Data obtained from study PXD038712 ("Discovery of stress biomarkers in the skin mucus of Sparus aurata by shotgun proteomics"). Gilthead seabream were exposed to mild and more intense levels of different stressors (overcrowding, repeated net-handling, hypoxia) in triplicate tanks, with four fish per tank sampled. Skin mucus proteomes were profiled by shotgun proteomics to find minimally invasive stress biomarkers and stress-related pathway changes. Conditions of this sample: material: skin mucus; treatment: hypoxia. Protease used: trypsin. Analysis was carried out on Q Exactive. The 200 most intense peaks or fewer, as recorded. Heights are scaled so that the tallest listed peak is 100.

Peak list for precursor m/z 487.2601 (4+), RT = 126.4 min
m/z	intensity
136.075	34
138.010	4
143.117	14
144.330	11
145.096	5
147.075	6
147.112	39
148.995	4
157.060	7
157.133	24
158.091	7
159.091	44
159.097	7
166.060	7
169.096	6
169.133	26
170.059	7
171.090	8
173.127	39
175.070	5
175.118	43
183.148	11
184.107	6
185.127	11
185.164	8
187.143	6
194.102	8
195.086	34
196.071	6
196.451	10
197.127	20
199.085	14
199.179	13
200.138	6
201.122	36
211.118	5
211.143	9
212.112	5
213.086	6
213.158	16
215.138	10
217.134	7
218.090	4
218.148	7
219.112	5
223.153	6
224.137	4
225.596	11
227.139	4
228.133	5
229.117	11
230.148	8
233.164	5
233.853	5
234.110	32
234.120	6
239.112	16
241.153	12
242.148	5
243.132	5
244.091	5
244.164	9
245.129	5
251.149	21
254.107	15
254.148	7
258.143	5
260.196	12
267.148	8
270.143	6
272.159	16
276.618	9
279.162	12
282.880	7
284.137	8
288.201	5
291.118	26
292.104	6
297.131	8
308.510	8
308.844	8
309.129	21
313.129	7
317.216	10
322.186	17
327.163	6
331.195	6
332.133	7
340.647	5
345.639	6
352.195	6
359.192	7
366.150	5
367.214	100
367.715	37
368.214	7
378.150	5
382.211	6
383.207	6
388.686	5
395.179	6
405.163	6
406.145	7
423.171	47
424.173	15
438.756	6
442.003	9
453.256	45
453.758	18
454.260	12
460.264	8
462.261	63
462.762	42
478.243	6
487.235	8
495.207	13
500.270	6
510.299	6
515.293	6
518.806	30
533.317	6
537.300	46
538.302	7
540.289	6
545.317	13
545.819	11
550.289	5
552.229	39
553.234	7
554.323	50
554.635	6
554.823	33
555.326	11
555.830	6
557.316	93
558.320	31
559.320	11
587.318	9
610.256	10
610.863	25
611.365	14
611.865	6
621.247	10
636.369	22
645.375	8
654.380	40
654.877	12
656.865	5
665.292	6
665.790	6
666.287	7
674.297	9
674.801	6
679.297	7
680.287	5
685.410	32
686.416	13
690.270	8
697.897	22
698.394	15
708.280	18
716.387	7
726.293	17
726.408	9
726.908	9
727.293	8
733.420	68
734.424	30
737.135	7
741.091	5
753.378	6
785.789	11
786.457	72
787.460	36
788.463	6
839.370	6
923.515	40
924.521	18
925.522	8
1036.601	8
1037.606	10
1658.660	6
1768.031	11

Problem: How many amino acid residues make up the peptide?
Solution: The peptide has 17 residues.

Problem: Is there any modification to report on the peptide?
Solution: No, none to report.

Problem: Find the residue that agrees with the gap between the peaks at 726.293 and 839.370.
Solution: Spacing 113.077 -> leucine or isoleucine (L/I), residue mass 113.084.

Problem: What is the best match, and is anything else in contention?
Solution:
- HGNWGSSLALHTKPWVR (99%)

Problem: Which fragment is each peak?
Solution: 557.316 (y4); 786.457 (y6); 462.261 (y7^2); 554.323 (y9^2); 453.256 (y7-H2O^2); 159.091 (imm W); 175.118 (y1); 462.762 (y7^2 isotope); 654.380 (y11^2); 923.515 (y7); 173.127 (internal-SL-CO); 552.229 (b5); 787.460 (y6 isotope); 201.122 (internal-SL); 195.086 (b2); 554.823 (y9^2 isotope); 685.410 (y5); 558.320 (y4 isotope); 518.806 (y8^2); 291.118 (b3-H2O); 610.863 (y10^2); 157.133 (internal-LA-CO); 697.897 (y12^2); 309.129 (b3); 251.149 (internal-LH); 924.521 (y7 isotope); 708.280 (b7-H2O); 453.758 (y7-H2O^2 isotope); 726.293 (b7); 322.186 (internal-ALH); 239.112 (internal-HT); 272.159 (internal-SLA); 698.394 (y12^2 isotope); 611.365 (y10^2 isotope); 495.207 (b4); 545.317 (y9-H2O^2); 686.416 (y5 isotope); 454.260 (y7-H2O^2 2nd isotope); 654.877 (y11^2 isotope); 279.162 (y4^2); 545.819 (y9-H2O^2 isotope); 555.326 (y9^2 2nd isotope); 185.127 (internal-LA); 559.320 (y4 2nd isotope); 621.247 (b6-H2O); 1037.606 (y8 isotope); 726.908 (y13^2 isotope); 726.408 (y13^2); 276.618 (b5^2); 230.148 (internal-TK); 308.510 (y7^3); 460.264 (y3); 1036.601 (y8); 308.844 (y7^3 isotope); 925.522 (y7 2nd isotope); 645.375 (y11-H2O^2); 727.293 (b7 isotope); 284.137 (internal-PW); 158.091 (y1-NH3); 157.060 (internal-SS-H2O); 359.192 (internal-SSLA); 254.148 (internal-SLA-H2O); 553.234 (b5 isotope); 788.463 (y6 2nd isotope); 839.370 (b8); 383.207 (internal-PWV); 292.104 (b3-NH3); 540.289 (y4-NH3); 352.195 (internal-LHT); 611.865 (y10^2 2nd isotope); 147.075 (internal-SS-CO); 223.153 (internal-LH-CO); 555.830 (y9^2 3rd isotope); 175.070 (internal-SS); 211.118 (internal-HT-CO)

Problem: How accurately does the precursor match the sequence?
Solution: The mass error is +2.2 ppm, as the calculated m/z is 487.2591.